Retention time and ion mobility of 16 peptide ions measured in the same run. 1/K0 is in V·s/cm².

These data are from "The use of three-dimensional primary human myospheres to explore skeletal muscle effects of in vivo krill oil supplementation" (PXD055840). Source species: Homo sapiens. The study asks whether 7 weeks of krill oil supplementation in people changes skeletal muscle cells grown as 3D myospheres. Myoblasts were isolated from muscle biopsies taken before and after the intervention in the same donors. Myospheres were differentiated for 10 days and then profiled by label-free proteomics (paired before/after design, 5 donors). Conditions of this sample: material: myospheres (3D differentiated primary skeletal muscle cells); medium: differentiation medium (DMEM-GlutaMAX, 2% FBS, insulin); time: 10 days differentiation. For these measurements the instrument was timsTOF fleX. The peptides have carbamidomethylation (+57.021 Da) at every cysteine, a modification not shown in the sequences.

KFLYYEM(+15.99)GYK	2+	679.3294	19.7	0.953
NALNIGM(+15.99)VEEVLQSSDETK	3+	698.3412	35.6	0.911
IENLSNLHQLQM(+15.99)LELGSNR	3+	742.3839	30.6	0.883
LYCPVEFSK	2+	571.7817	23.7	0.872
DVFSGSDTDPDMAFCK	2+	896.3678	29.6	1.061
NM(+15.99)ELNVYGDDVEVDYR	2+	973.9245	27.4	1.104
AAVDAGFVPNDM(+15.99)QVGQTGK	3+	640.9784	22.2	0.864
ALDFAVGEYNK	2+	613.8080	26.7	0.905
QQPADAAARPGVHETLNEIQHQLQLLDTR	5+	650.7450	34.0	0.951
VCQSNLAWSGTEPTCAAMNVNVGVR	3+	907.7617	31.0	1.052
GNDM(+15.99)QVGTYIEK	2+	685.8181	16.2	0.917
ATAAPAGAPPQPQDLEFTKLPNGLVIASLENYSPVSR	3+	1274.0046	40.1	1.153
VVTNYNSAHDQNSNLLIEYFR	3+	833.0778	33.2	0.948
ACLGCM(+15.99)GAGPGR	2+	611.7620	9.5	0.864
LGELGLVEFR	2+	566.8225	33.6	0.884
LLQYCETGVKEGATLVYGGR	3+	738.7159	26.9	0.989